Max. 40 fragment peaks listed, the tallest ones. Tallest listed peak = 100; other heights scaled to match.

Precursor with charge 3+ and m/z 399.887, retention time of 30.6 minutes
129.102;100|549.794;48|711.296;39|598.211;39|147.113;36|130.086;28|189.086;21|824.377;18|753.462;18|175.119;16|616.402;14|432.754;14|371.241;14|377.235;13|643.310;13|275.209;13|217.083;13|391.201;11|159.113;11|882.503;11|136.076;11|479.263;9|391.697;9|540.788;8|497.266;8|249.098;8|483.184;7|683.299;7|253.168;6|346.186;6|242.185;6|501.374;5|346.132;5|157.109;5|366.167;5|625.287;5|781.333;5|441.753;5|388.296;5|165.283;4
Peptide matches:
* VSEEHDILKK, 99%
Modified residues: none; Chemical formula: C52H88N14O18; Theoretical neutral mass: 1196.6401 Da; Intensity explained: 57%; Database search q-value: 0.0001; Protein match: Hematopoietic lineage cell-specific protein (Hcls1, P49710); Species: Mus musculus; Measured neutral mass: 1196.639 Da; Order not fixed by the main ion series: S2-E3
Marked peaks: 129.102: y_1-H2O; 549.794: y_9(2+); 147.113: y_1; 130.086: y_1-NH3; 753.462: y_6; 616.402: y_5; 432.754: y_7-H2O(2+); 377.235: y_6(2+); 275.209: y_2; 159.113: a_2; 882.503: y_7; 479.263: int HDIL; 540.788: y_9-H2O(2+); 497.266: y_8-H2O(2+); 483.184: int SEEH; 501.374: y_4; 441.753: y_7(2+); 388.296: y_3

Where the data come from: The sample was sourced from Mus musculus. Enzyme: trypsin. Setup: Orbitrap Exploris 480, HCD.